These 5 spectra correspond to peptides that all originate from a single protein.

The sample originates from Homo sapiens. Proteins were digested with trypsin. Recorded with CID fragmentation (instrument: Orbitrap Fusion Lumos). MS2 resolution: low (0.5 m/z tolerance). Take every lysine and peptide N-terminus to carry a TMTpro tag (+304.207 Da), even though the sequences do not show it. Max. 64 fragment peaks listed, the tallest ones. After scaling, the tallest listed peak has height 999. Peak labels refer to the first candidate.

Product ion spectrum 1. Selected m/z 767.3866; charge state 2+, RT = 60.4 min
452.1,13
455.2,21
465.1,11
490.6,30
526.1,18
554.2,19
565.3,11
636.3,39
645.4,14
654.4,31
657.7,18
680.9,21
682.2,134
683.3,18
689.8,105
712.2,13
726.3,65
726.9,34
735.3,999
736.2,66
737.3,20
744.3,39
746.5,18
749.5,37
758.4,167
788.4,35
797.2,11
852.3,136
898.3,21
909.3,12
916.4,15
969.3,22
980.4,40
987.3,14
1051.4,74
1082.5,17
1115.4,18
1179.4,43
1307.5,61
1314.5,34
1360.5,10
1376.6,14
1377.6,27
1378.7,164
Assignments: y7 = 682.2 | y9 +TD = 898.3 | y10 +A = 969.3 | b2 +M(+15.99)L = 565.3 | b3 +A = 636.3 | b5 +TD = 852.3 | b6 +G = 909.3 | b7 +A = 980.4 | b8 +A = 1051.4 | b9 +Q = 1179.4 | b10 +Q = 1307.5 | b11 +A = 1378.7 | b11-H2O = 1360.5 | precursor-H2O²⁺ = 758.4 | y7+i = 683.3
Putative peptide: M(+15.99)LATDGAAQQAH (0.99)

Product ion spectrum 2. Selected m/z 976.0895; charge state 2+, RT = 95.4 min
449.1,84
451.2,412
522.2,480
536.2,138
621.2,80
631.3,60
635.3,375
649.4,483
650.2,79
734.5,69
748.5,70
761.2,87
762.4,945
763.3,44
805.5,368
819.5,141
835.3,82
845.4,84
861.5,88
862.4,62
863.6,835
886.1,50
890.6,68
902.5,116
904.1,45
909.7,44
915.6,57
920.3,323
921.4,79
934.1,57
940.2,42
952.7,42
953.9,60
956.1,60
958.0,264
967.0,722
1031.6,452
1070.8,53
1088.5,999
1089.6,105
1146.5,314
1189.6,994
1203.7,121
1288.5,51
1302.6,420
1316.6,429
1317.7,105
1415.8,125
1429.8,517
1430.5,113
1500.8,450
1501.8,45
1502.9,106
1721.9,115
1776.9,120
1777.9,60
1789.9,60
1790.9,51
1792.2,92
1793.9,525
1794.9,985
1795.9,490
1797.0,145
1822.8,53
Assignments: y1 +K = 451.2 | y2 +A = 522.2 | y3 +L = 635.3 | y4 +L = 748.5 | y5 +G = 805.5 | y7 +PE = 1031.6 | y8 +G = 1088.5 | y9 +T = 1189.6 | y10 +L = 1302.6 | y11 +L = 1415.8 | y12 +S = 1502.9 | b2 +GS = 449.1 | b3 +S = 536.2 | b4 +L = 649.4 | b5 +L = 762.4 | b6 +T = 863.6 | b7 +G = 920.3 | b9 +PE = 1146.5 | b10 +G = 1203.7 | b11 +L = 1316.6 | b12 +L = 1429.8 | b13 +A = 1500.8 | b4-H2O = 631.3 | b6-H2O = 845.4 | b7-H2O = 902.5 | a4 = 621.2 | a5 = 734.5 | a6 = 835.3 | precursor-H2O²⁺ = 967.0 | b4+i = 650.2 | b5+i = 763.3 | b7+i = 921.4 | y8+i = 1089.6 | b11+i = 1317.7 | b13+i = 1501.8
Putative peptide: GSSLLTGPEGLLAK (0.99)

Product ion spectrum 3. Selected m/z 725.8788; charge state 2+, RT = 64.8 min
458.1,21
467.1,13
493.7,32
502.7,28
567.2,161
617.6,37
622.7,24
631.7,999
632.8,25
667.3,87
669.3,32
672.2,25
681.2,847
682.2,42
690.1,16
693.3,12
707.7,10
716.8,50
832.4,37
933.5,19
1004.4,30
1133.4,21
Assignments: b4 = 669.3 | b5 +Y = 832.4 | b6 +T = 933.5 | b7 +A = 1004.4 | b7²⁺ = 502.7 | b8 +E = 1133.4 | b8²⁺ = 567.2 | b9²⁺ +E = 631.7 | b10²⁺ +V = 681.2 | precursor-H2O²⁺ = 716.8
Putative peptide: HAGVYTAEEVA (0.99)

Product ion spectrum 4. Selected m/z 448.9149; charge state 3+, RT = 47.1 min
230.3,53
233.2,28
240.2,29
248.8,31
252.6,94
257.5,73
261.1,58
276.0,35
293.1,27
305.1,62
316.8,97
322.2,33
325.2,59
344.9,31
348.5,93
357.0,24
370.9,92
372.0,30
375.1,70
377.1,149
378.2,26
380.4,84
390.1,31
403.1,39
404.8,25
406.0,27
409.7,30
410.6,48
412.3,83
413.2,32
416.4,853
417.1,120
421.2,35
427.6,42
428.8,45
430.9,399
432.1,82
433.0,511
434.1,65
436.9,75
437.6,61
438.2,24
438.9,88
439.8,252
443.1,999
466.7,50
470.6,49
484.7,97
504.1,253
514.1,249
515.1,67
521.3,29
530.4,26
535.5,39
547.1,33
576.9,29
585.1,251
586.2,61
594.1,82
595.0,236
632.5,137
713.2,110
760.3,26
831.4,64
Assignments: y2 +TR = 276.0 | y3 +T = 377.1 | y4 +H = 514.1 | y5 +A = 585.1 | y5²⁺ = 293.1 | y6 +Q = 713.2 | y6²⁺ = 357.0 | y7²⁺ +Q = 421.2 | b2 +GA = 433.0 | b3 +A = 504.1 | b3²⁺ = 252.6 | b4²⁺ +Q = 316.8 | b5 +Q = 760.3 | b6 +A = 831.4 | b6²⁺ = 416.4 | b7²⁺ +H = 484.7 | precursor-H2O³⁺ = 443.1 | y3+i = 378.2 | b2+i = 434.1 | y4+i = 515.1 | y5+i = 586.2
Putative peptide: GAAQQAHTTR (0.99)

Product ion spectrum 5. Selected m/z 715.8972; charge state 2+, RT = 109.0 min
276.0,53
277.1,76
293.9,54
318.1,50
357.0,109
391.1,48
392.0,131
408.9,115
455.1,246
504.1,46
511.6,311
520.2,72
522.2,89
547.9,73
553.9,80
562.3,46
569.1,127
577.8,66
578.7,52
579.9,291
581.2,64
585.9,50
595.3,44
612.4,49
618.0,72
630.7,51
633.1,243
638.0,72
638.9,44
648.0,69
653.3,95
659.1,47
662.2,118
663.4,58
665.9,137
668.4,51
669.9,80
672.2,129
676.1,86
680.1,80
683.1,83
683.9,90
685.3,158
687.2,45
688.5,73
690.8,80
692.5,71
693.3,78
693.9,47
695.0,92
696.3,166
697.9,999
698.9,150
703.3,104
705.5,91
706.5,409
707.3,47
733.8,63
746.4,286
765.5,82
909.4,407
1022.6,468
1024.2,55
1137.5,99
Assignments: y2 +QF = 293.9 | y3 +D = 408.9 | y4 +I = 522.2 | y5 +Y = 685.3 | b3 +LQS = 633.1 | b4 +L = 746.4 | b5 +Y = 909.4 | b6 +I = 1022.6 | b7 +D = 1137.5 | y2-H2O = 276.0 | y2-NH3 = 277.1 | y3-H2O = 391.1 | y3-NH3 = 392.0 | y4-H2O = 504.1 | precursor-H2O²⁺ = 706.5
Putative peptide: LQSLYIDQF (0.98)

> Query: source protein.
KAT8 regulatory NSL complex subunit 2 (KANSL2, Q9H9L4).

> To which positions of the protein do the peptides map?
HAGVYTAEEVA (183-193), LQSLYIDQF (203-211), GSSLLTGPEGLLAK (237-250), MLATDGAAQQAH (283-294), GAAQQAHTTR (288-297).

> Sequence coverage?
Of 492 residues, they cover 49 (10%).